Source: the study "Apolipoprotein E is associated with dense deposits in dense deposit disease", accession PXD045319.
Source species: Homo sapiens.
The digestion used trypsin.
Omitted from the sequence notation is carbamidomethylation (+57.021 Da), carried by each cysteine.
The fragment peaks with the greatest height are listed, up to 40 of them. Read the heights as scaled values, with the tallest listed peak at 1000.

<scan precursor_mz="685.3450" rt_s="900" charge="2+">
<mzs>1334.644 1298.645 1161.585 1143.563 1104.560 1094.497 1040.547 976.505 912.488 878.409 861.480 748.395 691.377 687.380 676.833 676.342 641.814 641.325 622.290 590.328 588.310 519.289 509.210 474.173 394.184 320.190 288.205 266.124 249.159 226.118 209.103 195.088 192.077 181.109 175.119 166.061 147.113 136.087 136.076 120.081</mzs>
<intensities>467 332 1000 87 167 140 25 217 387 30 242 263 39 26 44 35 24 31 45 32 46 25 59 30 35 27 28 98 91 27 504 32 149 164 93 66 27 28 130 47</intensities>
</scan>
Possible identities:
1. AHNEGLANSTSIR, probability 0.50
2. AHNELGANSTSIR, probability 0.20
3. something unlisted, probability 0.30
What each peak is (first sequence): 175.119 = y1+, 181.109 = a2+, 209.103 = b2+, 288.205 = y2+, 509.210 = b5+, 622.290 = b6+, 676.342 = parent-H2O++, 676.833 = parent-NH3++, 748.395 = y7+, 861.480 = y8+, 1161.585 = y11+, 1298.645 = y12+